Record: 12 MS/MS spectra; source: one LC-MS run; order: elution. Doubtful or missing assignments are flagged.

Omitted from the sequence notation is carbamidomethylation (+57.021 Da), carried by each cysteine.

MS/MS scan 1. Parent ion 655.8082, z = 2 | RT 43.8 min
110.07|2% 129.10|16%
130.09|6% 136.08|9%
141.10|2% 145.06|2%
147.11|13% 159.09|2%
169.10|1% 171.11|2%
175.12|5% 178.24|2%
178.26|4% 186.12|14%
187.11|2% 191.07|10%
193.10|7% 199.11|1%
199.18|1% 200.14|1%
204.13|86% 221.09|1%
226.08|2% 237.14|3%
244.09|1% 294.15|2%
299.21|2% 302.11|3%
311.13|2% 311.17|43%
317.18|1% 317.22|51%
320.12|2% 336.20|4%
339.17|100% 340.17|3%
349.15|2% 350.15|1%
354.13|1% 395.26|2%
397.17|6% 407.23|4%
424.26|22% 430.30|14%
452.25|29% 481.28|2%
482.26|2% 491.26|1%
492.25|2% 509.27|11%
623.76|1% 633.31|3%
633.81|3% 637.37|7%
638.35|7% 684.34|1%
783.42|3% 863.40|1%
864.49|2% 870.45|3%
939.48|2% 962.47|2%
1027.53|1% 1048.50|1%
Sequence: GYQVVHVSSYN[Deamidated]G, more likely than not
Identified fragments: imm H at 110.07 | imm Y at 136.08 | y2 at 191.07 | a2 at 193.10 | b2 at 221.09 | b3 at 349.15 | y3 at 354.13 | b6 at 684.34 | b7 at 783.42 | y8 at 863.40 | b8 at 870.45 | b9-H2O at 939.48 | y9 at 962.47

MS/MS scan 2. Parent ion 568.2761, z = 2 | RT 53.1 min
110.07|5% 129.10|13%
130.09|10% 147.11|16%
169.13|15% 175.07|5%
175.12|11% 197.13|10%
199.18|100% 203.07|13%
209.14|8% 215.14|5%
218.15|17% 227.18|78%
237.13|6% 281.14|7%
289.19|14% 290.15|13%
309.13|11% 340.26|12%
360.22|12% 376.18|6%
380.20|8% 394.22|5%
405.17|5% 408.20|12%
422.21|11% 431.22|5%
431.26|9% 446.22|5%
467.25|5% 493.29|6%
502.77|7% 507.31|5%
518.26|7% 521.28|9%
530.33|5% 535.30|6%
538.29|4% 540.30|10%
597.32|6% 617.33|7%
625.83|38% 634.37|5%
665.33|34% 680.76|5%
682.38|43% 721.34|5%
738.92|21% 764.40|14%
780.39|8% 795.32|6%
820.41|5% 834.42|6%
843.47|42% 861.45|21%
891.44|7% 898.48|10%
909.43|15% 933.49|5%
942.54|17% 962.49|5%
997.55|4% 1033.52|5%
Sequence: SDAPVFLDDR at M+1, almost certain
PTMs: none; Backbone bonds with an ion: 8 of 9
Identified fragments: a2 at 175.07 | y1 at 175.12 | b2 at 203.07 | y2 at 290.15 | y3 at 405.17 | y7(2+) at 431.22 | y4 at 518.26 | y5 at 665.33 | y6 at 764.40 | y7 at 861.45

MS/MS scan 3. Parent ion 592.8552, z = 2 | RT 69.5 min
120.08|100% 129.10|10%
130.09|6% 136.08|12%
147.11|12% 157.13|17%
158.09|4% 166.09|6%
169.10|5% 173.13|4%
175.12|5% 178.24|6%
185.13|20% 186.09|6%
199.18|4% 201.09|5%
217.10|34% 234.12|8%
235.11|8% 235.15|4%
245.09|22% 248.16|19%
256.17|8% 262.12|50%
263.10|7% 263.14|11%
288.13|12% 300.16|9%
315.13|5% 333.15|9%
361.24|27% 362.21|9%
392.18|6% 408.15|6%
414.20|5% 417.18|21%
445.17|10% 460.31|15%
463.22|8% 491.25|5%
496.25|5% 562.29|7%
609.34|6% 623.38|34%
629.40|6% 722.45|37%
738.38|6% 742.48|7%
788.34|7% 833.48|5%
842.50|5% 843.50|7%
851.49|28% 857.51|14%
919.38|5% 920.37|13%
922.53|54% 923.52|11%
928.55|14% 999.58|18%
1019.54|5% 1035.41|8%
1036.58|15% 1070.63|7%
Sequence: LAAADLNAALLK at M+1, highly likely
PTMs: none; Backbone bonds with an ion: 7 of 11
Identified fragments: y1-H2O at 129.10 | y1-NH3 at 130.09 | y1 at 147.11 | a2 at 157.13 | b2 at 185.13 | b3 at 256.17 | y6 at 629.40 | y7 at 742.48 | y8 at 857.51 | y9 at 928.55 | y10 at 999.58 | y11 at 1070.63

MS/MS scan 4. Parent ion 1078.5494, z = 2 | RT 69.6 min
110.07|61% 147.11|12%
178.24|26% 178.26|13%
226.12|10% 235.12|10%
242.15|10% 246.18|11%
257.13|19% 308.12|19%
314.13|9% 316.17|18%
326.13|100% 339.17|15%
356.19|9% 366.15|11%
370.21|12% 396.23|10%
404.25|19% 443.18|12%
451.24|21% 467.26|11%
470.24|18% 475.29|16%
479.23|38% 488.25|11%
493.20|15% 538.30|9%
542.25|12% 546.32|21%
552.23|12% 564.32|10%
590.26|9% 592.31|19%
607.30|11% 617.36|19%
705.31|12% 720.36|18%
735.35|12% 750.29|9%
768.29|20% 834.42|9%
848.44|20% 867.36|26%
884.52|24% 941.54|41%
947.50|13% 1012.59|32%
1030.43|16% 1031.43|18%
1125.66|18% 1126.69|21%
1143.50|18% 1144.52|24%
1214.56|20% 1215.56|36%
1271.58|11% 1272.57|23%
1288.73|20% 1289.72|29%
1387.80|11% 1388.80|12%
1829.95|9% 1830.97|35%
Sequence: MGHPESEVYLAGPAVAAASAVK at M+1, almost certain
PTMs: none; Backbone bonds with an ion: 14 of 21
Identified fragments: imm H at 110.07 | y1 at 147.11 | internal AGP at 226.12 | internal HP at 235.12 | internal LAG at 242.15 | y2 at 246.18 | b3-H2O at 308.12 | internal PES at 314.13 | b3 at 326.13 | y4 at 404.25 | internal PESE at 443.18 | y5 at 475.29 | internal PESEV at 542.25 | y6 at 546.32 | b5 at 552.23 | y7 at 617.36 | b7-H2O at 750.29 | b7 at 768.29 | b8 at 867.36 | y10 at 884.52 | y11 at 941.54 | y12 at 1012.59 | b9 at 1030.43 | b9 iso1 at 1031.43 | y13 at 1125.66 | b10 at 1143.50 | b11 at 1214.56 | b11 iso1 at 1215.56 | b12 at 1271.58 | y14 at 1288.73 | y15 at 1387.80 | y15 iso1 at 1388.80 | y19 at 1829.95

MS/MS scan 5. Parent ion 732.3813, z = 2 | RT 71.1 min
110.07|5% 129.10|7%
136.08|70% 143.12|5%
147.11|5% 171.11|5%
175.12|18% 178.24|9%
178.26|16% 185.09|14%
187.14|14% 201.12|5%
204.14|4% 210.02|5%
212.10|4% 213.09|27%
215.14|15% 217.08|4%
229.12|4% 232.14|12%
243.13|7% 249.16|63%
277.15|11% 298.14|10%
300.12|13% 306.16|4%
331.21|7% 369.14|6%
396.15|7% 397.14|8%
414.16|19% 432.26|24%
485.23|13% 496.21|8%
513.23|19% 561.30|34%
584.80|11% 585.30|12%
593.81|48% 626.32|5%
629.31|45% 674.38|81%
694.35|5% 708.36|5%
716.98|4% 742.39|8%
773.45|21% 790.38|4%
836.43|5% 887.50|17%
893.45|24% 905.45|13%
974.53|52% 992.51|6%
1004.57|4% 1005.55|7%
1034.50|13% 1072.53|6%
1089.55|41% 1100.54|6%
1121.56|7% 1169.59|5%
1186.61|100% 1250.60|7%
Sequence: YLPDSNVLETVGR at M+1, almost certain
PTMs: none; Backbone bonds with an ion: 11 of 12
Identified fragments: imm Y at 136.08 | y1 at 175.12 | internal PD-CO at 185.09 | internal TV at 201.12 | internal PD at 213.09 | internal LE-CO at 215.14 | y2 at 232.14 | internal LE at 243.13 | a2 at 249.16 | b2 at 277.15 | internal PDS at 300.12 | y3 at 331.21 | internal PDSN at 414.16 | y4 at 432.26 | internal PDSNV at 513.23 | y5 at 561.30 | y11-H2O(2+) at 584.80 | y11-NH3(2+) at 585.30 | y11(2+) at 593.81 | internal PDSNVL at 626.32 | y6 at 674.38 | y7 at 773.45 | y8 at 887.50 | y9 at 974.53 | y10-NH3 at 1072.53 | y10 at 1089.55 | y11-NH3 at 1169.59 | y11 at 1186.61

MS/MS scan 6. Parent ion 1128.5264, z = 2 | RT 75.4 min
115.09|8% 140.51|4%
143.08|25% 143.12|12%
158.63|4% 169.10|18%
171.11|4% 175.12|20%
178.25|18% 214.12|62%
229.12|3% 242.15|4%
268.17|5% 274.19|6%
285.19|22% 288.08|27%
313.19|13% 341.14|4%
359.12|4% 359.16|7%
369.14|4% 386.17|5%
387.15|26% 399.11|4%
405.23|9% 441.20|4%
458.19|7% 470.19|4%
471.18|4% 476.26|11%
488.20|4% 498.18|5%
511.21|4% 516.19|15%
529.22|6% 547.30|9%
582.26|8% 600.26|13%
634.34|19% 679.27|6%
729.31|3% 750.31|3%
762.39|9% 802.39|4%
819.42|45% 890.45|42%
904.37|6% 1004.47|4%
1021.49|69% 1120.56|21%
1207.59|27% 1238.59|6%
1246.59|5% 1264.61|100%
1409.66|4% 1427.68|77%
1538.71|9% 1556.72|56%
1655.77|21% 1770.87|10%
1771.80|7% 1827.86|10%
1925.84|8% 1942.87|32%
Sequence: AAAVDGDVEYGSVMAGQSAAMVR at M+1, almost certain
PTMs: none; Backbone bonds with an ion: 20 of 22
Identified fragments: a2 at 115.09 | b2 at 143.08 | internal AV-CO at 143.12 | internal AV at 171.11 | y1 at 175.12 | b3 at 214.12 | internal VE at 229.12 | internal AAV at 242.15 | y2 at 274.19 | a4 at 285.19 | internal DGD at 288.08 | b4 at 313.19 | internal VDGD at 387.15 | y3 at 405.23 | y4 at 476.26 | y5 at 547.30 | b7-H2O at 582.26 | b7 at 600.26 | y6 at 634.34 | y7 at 762.39 | y8-NH3 at 802.39 | y8 at 819.42 | y9 at 890.45 | y10-NH3 at 1004.47 | y10 at 1021.49 | y11 at 1120.56 | y12 at 1207.59 | y13-H2O at 1246.59 | y13 at 1264.61 | y14-H2O at 1409.66 | y14 at 1427.68 | y15-H2O at 1538.71 | y15 at 1556.72 | y16 at 1655.77 | y18 at 1827.86 | y19-NH3 at 1925.84 | y19 at 1942.87

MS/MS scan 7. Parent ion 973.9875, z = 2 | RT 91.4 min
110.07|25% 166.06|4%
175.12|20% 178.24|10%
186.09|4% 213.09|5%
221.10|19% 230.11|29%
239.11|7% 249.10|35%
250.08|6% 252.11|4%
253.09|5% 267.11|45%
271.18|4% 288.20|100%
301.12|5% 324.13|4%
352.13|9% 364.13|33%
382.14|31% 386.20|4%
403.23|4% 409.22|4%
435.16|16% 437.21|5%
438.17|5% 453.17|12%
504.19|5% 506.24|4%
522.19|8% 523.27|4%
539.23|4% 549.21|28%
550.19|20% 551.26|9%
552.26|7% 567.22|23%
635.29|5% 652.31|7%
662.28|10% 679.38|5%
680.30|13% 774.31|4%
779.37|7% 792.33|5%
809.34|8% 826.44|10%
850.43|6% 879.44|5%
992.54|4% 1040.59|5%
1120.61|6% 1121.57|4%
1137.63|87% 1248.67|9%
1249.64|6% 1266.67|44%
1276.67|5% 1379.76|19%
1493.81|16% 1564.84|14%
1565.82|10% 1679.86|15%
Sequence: EHDANIEPTIFYLDIR at M+1, almost certain
PTMs: none; Backbone bonds with an ion: 12 of 15
Identified fragments: imm H at 110.07 | y1 at 175.12 | internal AN at 186.09 | a2 at 239.11 | b2-H2O at 249.10 | internal HD at 253.09 | b2 at 267.11 | y2-NH3 at 271.18 | y2 at 288.20 | internal DAN at 301.12 | internal HDA at 324.13 | b3-H2O at 364.13 | b3 at 382.14 | y3-NH3 at 386.20 | y3 at 403.23 | b4-H2O at 435.16 | internal HDAN at 438.17 | b4 at 453.17 | b5-H2O at 549.21 | b5-NH3 at 550.19 | b10-NH3(2+) at 552.26 | b5 at 567.22 | b6-H2O at 662.28 | y5 at 679.38 | b6 at 680.30 | b7 at 809.34 | y6 at 826.44 | y8 at 1040.59 | y9-NH3 at 1120.61 | y9 at 1137.63 | y10-H2O at 1248.67 | y10-NH3 at 1249.64 | y10 at 1266.67 | y11 at 1379.76 | y12 at 1493.81 | y13 at 1564.84 | y14 at 1679.86

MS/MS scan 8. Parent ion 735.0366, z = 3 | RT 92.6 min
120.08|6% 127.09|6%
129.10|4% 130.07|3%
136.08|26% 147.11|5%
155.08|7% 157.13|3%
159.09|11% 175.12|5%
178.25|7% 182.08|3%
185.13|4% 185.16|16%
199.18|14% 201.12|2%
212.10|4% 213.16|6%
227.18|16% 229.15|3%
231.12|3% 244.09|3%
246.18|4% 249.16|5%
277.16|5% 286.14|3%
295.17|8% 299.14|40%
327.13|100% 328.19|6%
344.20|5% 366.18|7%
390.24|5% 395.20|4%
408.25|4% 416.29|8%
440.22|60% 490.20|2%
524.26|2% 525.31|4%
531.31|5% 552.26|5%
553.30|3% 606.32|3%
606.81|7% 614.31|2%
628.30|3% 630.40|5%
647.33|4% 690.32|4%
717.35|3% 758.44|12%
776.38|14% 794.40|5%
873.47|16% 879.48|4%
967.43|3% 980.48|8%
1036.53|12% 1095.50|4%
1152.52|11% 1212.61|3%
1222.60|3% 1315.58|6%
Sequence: IVDAGGTPGPNWYDGAVDGLVK at M+2, almost certain
PTMs: none; Backbone bonds with an ion: 12 of 21
Identified fragments: y1-H2O at 129.10 | imm Y at 136.08 | y1 at 147.11 | imm W at 159.09 | a2 at 185.16 | b2 at 213.16 | y2-NH3 at 229.15 | internal DAG at 244.09 | y2 at 246.18 | internal VDA at 286.14 | b3 at 328.19 | internal PGPN at 366.18 | y4 at 416.29 | y5 at 531.31 | internal PGPNW at 552.26 | b7 at 614.31 | y13(2+) at 717.35 | y8 at 758.44 | y15(2+) at 794.40 | y9 at 873.47 | y10 at 1036.53 | y11 at 1222.60

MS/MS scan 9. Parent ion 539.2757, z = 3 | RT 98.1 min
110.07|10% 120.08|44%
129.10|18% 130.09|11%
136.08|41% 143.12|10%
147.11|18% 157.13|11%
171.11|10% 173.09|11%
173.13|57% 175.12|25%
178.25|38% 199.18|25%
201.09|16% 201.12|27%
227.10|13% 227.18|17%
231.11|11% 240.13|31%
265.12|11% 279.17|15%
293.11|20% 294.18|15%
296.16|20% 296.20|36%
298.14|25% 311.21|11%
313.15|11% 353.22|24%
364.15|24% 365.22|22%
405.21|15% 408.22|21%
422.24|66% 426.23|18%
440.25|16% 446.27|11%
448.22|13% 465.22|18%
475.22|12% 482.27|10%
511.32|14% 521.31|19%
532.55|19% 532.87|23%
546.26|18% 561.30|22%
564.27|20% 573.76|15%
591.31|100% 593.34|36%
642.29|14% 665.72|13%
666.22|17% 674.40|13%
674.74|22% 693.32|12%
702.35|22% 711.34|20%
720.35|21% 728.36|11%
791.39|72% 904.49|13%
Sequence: SLYEAFIAEPEAFK at M+1, almost certain
PTMs: none; Backbone bonds with an ion: 9 of 13
Identified fragments: imm F at 120.08 | y1-H2O at 129.10 | y1-NH3 at 130.09 | imm Y at 136.08 | y1 at 147.11 | a2 at 173.13 | b2 at 201.12 | y2 at 294.18 | y5(2+) at 296.16 | internal AEP at 298.14 | internal YEA at 364.15 | y3 at 365.22 | b4-H2O at 475.22 | b5-H2O at 546.26 | b5 at 564.27 | y5 at 591.31 | b6-H2O at 693.32 | y6-H2O at 702.35 | b6 at 711.34 | y6 at 720.35 | y7 at 791.39 | y8 at 904.49

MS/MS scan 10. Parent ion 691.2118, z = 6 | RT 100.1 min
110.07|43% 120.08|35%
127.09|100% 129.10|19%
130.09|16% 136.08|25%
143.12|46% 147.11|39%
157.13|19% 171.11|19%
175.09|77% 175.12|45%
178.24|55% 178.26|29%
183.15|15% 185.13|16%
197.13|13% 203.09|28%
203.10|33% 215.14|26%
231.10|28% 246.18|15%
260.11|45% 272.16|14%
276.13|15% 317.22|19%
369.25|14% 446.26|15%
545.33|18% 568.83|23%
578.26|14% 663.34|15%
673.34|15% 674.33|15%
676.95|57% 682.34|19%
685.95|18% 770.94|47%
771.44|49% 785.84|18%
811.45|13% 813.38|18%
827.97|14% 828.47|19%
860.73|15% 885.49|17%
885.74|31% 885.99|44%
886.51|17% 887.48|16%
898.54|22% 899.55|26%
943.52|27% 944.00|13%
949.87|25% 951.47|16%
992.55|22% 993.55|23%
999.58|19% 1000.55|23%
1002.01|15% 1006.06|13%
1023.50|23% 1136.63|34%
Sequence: AMGLTETEIERPIIGVVNAHNELIPGHIHLNNLVEAVK at M+1, more likely than not; alternatively AMGLTETEIERPIIGVVNAHN[Deamidated]ELIPGHIHLNNLVEAVK, less likely
Either deamidation, or the instrument picked a heavier isotope.
Identified fragments, assuming the first: imm H at 110.07 | y1-H2O at 129.10 | y1-NH3 at 130.09 | y1 at 147.11 | a2 at 175.09 | b2 at 203.09 | y2 at 246.18 | b3 at 260.11 | internal GLT at 272.16 | y3 at 317.22 | internal IGVV at 369.25 | y4 at 446.26 | y5 at 545.33 | y10(2+) at 568.83 | y14(2+) at 770.94 | y14(2+) iso1 at 771.44 | y8 at 886.51 | y9 at 999.58 | y10 at 1136.63

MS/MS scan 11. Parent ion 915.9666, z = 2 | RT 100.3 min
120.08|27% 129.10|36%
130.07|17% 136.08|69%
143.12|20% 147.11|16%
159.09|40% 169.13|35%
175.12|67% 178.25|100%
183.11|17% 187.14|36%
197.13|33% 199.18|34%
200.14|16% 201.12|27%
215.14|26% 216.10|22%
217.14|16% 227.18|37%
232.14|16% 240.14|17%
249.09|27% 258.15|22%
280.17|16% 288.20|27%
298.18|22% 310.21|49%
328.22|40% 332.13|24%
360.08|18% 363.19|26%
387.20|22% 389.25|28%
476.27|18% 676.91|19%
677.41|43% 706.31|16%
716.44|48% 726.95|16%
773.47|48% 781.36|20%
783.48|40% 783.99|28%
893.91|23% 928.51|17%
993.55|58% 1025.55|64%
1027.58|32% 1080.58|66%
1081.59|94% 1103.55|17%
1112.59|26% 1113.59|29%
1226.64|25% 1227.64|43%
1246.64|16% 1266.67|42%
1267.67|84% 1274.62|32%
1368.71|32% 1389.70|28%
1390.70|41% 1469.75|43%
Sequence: LTM[Oxidation]TTWSGYGPLFLAR at M+1, highly likely
PTMs: oxidation on M3; Backbone bonds with an ion: 7 of 15
Identified fragments: imm F at 120.08 | imm Y at 136.08 | imm W at 159.09 | y1 at 175.12 | a2 at 187.14 | b2-H2O at 197.13 | b2 at 215.14 | b3-CH4SO at 298.18 | y6 at 716.44 | y7 at 773.47 | y9 at 993.55 | y10 at 1080.58 | y10 iso1 at 1081.59 | y11 at 1266.67 | y11 iso1 at 1267.67

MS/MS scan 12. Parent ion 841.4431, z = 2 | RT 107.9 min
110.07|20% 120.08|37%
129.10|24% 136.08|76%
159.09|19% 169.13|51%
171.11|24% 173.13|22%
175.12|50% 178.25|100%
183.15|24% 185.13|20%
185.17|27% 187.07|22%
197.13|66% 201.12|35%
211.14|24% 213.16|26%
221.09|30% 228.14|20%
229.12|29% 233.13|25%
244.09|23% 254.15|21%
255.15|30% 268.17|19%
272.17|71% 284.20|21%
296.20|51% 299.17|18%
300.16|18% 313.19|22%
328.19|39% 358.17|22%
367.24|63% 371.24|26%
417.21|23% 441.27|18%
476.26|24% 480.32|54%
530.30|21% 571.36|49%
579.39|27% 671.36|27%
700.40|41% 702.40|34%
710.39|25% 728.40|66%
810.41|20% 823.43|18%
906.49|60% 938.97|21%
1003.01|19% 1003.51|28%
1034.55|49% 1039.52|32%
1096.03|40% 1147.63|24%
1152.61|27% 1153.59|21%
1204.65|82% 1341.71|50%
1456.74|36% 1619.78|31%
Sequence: SALAWLYNFLETPR at M+1, about even; alternatively IARELNLSGYSRM[Oxidation]R, less likely
More than one sequence is compatible with the scan.
Identified fragments, assuming the first: imm F at 120.08 | imm Y at 136.08 | imm W at 159.09 | y1 at 175.12 | b3-H2O at 254.15 | y2-NH3 at 255.15 | y2 at 272.17 | y8 at 1039.52 | y9 at 1152.61

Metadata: In terms of species, the sample is from Moorella thermoacetica ATCC 39073. Sample conditions: strain: ATCC 39073. The digestion used trypsin. Instrument: Orbitrap Fusion Lumos; fragmentation: HCD.